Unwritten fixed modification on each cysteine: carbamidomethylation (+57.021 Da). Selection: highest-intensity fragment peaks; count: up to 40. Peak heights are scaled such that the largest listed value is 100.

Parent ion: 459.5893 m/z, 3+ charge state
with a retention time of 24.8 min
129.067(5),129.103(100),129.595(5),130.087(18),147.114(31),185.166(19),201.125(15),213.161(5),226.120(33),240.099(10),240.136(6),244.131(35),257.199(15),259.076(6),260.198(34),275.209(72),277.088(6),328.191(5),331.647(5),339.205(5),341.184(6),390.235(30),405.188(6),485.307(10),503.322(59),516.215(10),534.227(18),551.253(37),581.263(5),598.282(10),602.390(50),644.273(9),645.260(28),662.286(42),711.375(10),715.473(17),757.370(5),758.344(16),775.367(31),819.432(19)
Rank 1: KEM(+15.99)EQLVLDKK, confident
Mods: oxidation on M3 | Calculated monoisotopic mass: 1375.7381 Da | Mass error: +5.8 ppm | Explained intensity: 79% | Cleavages seen: 8 of 10 | Source protein: Synapse-associated protein 1 (SYAP1, Q96A49) | Location: 292-302 | Residues whose order the peaks leave open: K1-M3
What each peak is:
- 147.11: y1
- 275.21: y2
- 390.24: y3
- 503.32: y4
- 602.39: y5
- 715.47: y6
- 405.19: b3
- 534.23: b4
- 662.29: b5
- 331.65: b5(2+)
- 775.37: b6
- 129.10: y1-H2O
- 130.09: y1-NH3
- 257.20: y2-H2O
- 129.60: y2-NH3(2+)
- 485.31: y4-H2O
- 240.14: b2-H2O
- 341.18: b3-CH4SO
- 516.22: b4-H2O
- 644.27: b5-H2O
- 645.26: b5-NH3
- 711.38: b6-CH4SO
- 758.34: b6-NH3
- 185.17: int. LV-CO
- 213.16: int. LV
- 244.13: int. DK
- 259.08: int. EM(+15.99)-H2O
- 277.09: int. EM(+15.99)
- 328.19: int. VLD

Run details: Material from Homo sapiens was analysed. The peptides come from proteins digested with trypsin. Tandem mass spectra were obtained by HCD.